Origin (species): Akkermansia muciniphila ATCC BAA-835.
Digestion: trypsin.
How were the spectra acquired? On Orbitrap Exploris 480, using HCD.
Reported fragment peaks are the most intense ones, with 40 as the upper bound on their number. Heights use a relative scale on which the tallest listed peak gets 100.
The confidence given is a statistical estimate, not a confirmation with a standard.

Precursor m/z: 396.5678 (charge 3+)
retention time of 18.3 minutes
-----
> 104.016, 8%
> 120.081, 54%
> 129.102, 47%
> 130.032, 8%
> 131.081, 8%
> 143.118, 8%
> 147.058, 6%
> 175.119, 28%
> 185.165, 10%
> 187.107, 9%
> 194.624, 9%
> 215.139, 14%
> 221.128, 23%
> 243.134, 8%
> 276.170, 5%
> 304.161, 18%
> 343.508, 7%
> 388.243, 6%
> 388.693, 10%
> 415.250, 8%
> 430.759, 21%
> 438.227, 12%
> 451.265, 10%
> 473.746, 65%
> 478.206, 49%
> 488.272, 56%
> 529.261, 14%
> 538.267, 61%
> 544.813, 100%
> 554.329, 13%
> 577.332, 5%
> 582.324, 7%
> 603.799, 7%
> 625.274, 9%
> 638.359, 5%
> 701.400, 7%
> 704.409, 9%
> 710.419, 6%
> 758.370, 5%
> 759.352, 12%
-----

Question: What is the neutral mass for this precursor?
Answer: 1186.682 Da, from (m/z − 1.00728) × 3.

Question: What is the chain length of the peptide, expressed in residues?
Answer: Residues: 10.

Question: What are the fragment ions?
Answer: 175.119 y1 | 451.265 y3 | 704.409 y6 | 430.759 y7^2 | 488.272 y8^2 | 544.813 y9^2 | 638.359 b6 | 185.165 a2

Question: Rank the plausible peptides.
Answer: {"VLDRGPVLYR": "near certain"}

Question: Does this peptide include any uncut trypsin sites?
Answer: 1 skipped, after R4.

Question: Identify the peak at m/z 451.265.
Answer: Assignment for m/z 451.265: y3, i.e. the last 3 residues (LYR), charge 1+.

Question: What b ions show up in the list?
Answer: b6.